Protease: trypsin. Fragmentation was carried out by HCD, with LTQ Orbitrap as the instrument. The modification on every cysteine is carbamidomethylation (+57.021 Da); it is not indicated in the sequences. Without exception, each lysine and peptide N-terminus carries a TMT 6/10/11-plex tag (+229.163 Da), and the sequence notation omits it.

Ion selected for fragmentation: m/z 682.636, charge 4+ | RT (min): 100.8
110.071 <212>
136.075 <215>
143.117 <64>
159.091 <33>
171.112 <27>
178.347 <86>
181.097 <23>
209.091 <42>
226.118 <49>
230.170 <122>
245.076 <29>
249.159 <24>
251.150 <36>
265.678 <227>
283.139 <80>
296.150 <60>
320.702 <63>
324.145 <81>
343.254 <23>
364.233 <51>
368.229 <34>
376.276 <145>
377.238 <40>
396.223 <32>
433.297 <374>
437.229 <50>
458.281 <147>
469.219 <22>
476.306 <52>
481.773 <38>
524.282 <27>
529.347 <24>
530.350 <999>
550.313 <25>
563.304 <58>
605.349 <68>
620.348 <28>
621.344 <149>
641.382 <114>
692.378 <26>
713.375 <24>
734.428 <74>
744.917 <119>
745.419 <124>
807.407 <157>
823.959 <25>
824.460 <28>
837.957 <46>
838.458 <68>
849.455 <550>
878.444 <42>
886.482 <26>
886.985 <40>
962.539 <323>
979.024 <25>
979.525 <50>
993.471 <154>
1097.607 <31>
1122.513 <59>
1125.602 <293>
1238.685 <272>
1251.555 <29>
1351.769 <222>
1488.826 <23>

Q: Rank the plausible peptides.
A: LDYLDLYLIHWPQGLQPGK, secure, 99%

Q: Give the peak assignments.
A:
y3	530.350
b5	849.455
y2	433.297
b6	962.539
b7	1125.602
b8	1238.685
y3^2	265.678
b9	1351.769
Imm-Y	136.075
Imm-H	110.071
b3	621.344
b2	458.281
y1	376.276
b10^2+i	745.419
intact tag	230.170
b10^2	744.917
y4-NH3	641.382
int HW	324.145
int PQG	283.139
b4	734.428
b11^2+i	838.458
int GL-CO	143.117
int HW-CO	296.150
int LIH	364.233
b14^2+i	979.525
int IHW	437.229
int PQ	226.118
b11^2	837.957
b12^2+i	886.985
int IH	251.150
Imm-W	159.091
int PQGL	396.223
a7	1097.607
int PQGLQ	524.282
int GL	171.112
b12^2	886.482
int LIHW	550.313
b14^2	979.024
b10	1488.826
b1	343.254
int WPQG	469.219

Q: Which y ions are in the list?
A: y1, y2 and y3.

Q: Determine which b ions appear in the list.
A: b1, b2, b3, b4, b5, b6, b7, b8, b9, b10, b11, b12 and b14.

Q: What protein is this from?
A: Aldose reductase-related protein 2 (Akr1b8, P45377, Mus musculus), residues 102 to 120.

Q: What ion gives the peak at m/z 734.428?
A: m/z 734.428 represents b4, namely the first 4 residues (LDYL), charge 1+.